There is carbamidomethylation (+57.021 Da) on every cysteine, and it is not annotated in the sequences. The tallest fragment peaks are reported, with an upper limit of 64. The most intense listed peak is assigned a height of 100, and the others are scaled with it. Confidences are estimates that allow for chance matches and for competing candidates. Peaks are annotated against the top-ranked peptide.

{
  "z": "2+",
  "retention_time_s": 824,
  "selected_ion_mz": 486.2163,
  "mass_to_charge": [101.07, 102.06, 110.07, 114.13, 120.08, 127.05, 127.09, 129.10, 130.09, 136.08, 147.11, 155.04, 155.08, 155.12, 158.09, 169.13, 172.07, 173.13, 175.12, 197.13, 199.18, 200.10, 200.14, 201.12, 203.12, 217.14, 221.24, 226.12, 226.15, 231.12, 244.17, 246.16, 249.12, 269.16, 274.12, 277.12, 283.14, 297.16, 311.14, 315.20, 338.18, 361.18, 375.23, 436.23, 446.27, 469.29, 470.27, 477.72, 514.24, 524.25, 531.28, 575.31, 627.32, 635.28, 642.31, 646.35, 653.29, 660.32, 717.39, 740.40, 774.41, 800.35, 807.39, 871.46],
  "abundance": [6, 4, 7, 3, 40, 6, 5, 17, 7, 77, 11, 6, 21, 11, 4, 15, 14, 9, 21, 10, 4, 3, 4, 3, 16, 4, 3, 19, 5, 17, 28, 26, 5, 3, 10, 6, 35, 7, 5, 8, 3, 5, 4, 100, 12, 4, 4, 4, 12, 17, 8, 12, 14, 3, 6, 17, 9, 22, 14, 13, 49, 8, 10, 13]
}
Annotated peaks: [(102.06, "imm E"), (120.08, "imm F"), (136.08, "imm Y"), (155.04, "b2-NH3"), (158.09, "y1-NH3"), (172.07, "b2"), (175.12, "y1"), (246.16, "y2"), (361.18, "y3"), (524.25, "y4"), (635.28, "y5-H2O"), (653.29, "y5"), (800.35, "y6")]
Possible identities:
  GNFEYDAR (almost certain, 99%)
Modified residues: none | Molecular formula: C42H58N12O15 | Monoisotopic mass: 970.4145 Da | Precursor mass error: +3.7 ppm | Bond coverage: 6 of 7 | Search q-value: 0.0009 | Neutral mass: 970.418 Da | Cleavage: one end was not made by the enzyme

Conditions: Source organism: Arabidopsis thaliana. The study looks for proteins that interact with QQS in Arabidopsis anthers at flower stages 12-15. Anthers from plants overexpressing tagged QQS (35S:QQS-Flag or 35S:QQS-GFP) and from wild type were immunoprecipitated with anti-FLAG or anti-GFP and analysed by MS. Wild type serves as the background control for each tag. Sample details: material: anthers; time: flower stage 12-15; genotype: wild type; extract: anti-FLAG immunoprecipitation. Proteins were subjected to digestion with trypsin. Mass spectrometer LTQ, fragmentation HCD.